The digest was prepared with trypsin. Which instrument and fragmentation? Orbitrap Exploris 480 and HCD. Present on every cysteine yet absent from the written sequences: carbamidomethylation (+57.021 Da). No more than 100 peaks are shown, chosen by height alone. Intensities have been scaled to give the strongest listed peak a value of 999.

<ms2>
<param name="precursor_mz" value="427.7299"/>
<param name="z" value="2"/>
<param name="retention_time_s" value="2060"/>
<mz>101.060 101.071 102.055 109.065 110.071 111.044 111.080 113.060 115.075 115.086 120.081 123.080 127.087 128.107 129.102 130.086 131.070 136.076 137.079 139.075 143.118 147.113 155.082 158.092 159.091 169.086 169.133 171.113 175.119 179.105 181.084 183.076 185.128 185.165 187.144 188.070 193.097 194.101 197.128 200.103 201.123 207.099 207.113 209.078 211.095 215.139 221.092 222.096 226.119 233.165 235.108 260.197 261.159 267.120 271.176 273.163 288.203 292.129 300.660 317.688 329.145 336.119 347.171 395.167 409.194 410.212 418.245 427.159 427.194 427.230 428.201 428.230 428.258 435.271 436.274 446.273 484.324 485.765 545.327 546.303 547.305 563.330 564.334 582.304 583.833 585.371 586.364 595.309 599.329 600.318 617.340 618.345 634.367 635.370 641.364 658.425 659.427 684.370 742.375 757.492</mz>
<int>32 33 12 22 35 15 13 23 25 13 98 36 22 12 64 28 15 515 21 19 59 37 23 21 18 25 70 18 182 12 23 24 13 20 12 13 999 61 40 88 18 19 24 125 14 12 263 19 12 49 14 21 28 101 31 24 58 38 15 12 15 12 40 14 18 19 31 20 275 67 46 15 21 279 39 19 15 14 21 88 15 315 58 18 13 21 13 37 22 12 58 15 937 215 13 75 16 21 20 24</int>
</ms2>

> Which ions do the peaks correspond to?
m/z 175.12: y1 +R
m/z 288.20: y2 +L
m/z 435.27: y3 +F
m/z 563.33: y4 +Q
m/z 634.37: y5 +A
m/z 317.69: y5^2+
m/z 221.09: b2 +GY
m/z 292.13: b3 +A
m/z 158.09: y1-NH3
m/z 271.18: y2-NH3
m/z 418.25: y3-NH3
m/z 546.30: y4-NH3
m/z 617.34: y5-NH3
m/z 193.10: a2
m/z 200.10: AQ internal
m/z 207.11: YA-CO internal
m/z 233.17: FL-CO internal
m/z 235.11: YA internal
m/z 261.16: FL internal
m/z 347.17: AQF internal
m/z 101.07: immonium Q
m/z 120.08: immonium F
m/z 136.08: immonium Y
m/z 137.08: immonium Y isotope
m/z 194.10: a2 isotope
m/z 222.10: b2 isotope
m/z 436.27: y3 isotope
m/z 547.31: y4-NH3 isotope
m/z 564.33: y4 isotope
m/z 618.35: y5-NH3 isotope
m/z 635.37: y5 isotope

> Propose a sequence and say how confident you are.
GYAQFLR
Posterior probability: 95%
Lower-ranked matches: -

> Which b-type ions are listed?
b2 and b3.